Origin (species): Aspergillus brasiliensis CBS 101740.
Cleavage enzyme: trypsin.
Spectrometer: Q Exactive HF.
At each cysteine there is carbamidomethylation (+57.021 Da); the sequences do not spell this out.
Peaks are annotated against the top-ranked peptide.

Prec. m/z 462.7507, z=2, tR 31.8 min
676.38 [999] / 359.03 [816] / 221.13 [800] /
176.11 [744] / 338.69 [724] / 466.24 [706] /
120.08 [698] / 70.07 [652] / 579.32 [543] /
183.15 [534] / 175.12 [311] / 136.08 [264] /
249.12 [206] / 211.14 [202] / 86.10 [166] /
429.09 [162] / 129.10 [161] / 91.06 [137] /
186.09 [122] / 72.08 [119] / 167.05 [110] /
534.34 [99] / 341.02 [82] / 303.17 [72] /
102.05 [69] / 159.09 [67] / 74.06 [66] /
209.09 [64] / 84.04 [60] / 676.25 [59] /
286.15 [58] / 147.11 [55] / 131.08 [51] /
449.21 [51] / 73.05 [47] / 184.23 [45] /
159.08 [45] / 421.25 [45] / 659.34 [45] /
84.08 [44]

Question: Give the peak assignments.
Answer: 175.12: y1+, 303.17: y2+, 466.24: y3+, 579.32: y4+, 676.38: y5+, 338.69: y5++, 249.12: b2+, 286.15: y2-NH3+, 449.21: y3-NH3+, 659.34: y5-NH3+, 221.13: a2+, 183.15: int. PL-CO, 211.14: int. PL, 70.07: imm P, 74.06: imm T, 84.04: imm Q-NH3, 86.10: imm L/I, 120.08: imm F, 136.08: imm Y

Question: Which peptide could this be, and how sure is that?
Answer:
1. FTPLYQR [99%]

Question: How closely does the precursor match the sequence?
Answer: The calculated m/z is 462.7505, so the error is +0.4 ppm.

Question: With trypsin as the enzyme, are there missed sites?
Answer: Zero missed sites.

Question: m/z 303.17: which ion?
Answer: m/z 303.17 is due to y2+, that is, the last 2 residues (QR), charge 1+.

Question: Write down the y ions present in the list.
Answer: y1, y2, y3, y4 and y5.